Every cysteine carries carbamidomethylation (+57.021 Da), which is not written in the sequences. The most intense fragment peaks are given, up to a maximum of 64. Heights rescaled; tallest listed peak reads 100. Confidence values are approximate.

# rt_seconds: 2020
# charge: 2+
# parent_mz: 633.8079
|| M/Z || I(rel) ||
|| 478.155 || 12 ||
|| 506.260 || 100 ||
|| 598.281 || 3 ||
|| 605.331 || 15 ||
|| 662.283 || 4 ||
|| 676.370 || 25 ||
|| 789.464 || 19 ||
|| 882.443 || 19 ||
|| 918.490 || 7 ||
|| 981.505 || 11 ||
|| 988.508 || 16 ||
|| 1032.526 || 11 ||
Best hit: M[Oxidation]SNELAVPFDK, probability 99%
Monoisotopic mass: 1265.5962 Da | Precursor error: +4.0 ppm | Matched intensity: 81% | Cleavages seen: 6 of 10 | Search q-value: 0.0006
Annotation: b4 at 478.155, y4 at 506.260, b6-CH4SO at 598.281, y5 at 605.331, b6 at 662.283, y6 at 676.370, y7 at 789.464, y8 at 918.490, y9 at 1032.526

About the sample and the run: Organism(s): Arabidopsis thaliana. The sample was digested using trypsin. Instrument | Q Exactive.